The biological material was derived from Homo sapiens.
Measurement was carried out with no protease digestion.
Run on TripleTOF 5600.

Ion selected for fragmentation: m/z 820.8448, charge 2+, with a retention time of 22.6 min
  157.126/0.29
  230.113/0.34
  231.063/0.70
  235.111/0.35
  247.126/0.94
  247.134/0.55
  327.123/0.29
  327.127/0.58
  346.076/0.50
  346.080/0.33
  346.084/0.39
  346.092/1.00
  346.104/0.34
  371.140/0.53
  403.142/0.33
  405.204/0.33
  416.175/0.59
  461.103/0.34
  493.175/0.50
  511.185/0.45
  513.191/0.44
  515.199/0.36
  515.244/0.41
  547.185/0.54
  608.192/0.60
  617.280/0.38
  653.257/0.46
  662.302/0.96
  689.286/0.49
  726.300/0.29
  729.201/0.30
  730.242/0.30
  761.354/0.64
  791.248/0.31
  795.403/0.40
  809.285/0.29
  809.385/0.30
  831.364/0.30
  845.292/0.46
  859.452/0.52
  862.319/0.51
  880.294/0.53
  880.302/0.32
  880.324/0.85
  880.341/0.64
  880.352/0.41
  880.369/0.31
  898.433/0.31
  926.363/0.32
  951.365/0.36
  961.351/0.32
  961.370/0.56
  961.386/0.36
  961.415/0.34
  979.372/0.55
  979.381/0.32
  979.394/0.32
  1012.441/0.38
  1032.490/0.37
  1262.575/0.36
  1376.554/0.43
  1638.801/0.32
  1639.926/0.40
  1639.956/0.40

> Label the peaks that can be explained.
ion	m/z
y2 +LD	247.126
y4 +SA	405.204
y7 +AGE	662.302
y8 +V	761.354
b2 +DD	231.063
b3 +D	346.092
b4 +F	493.175
b5 +D	608.192
b7 +SN	809.285
b8 +A	880.294
b9 +V	979.372
b7-18	791.248
b8-18	862.319
b9-18	961.351
b14-18	1376.554
a9	951.365

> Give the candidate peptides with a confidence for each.
1. DDDFDSNAVAGESALD (near certain, 99%)